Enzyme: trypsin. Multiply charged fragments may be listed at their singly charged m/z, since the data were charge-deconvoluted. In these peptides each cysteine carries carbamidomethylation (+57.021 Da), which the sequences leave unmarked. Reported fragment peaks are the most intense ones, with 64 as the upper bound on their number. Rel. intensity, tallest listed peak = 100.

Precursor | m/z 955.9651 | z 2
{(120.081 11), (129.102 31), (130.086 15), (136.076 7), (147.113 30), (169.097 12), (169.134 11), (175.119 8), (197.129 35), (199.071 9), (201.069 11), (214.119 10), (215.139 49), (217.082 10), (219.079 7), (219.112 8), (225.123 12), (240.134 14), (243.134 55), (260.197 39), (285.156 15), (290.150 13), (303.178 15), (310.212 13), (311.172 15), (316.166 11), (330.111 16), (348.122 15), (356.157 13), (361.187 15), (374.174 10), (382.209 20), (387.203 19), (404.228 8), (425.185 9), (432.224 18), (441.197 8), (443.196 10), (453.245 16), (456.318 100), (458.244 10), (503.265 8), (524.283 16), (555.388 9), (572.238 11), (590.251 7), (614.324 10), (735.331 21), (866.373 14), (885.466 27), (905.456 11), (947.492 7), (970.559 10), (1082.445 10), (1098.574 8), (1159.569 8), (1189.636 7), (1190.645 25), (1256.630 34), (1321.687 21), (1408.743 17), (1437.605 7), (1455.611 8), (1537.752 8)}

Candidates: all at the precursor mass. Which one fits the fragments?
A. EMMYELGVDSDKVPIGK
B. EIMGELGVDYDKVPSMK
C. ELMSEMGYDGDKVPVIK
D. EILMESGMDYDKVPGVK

Option: C; peptide: ELMSEMGYDGDKVPVIK.

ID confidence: high
Matched peaks: 456.318 (y4+), 243.134 (b2+), 215.139 (a2+), 260.197 (y2+), 197.129 (int. VP), 129.102 (y1-H2O+), 147.113 (y1+), 1190.645 (y11+), 1321.687 (y12+), 330.111 (int. MSE-H2O), 130.086 (y1-NH3+), 348.122 (int. MSE), 310.212 (int. PVI), 225.123 (b2-H2O+), 169.134 (int. VP-CO), 201.069 (int. MS-H2O), 572.238 (b5-H2O+), 970.559 (y9+), 217.082 (int. SE), 374.174 (b3+), 443.196 (b4-H2O+), 199.071 (int. SE-H2O), 555.388 (y5+), 1455.611 (b13+), 1537.752 (y14+), 1437.605 (b13-H2O+), 136.076 (imm(Y)), 590.251 (b5+), 219.079 (int. MS)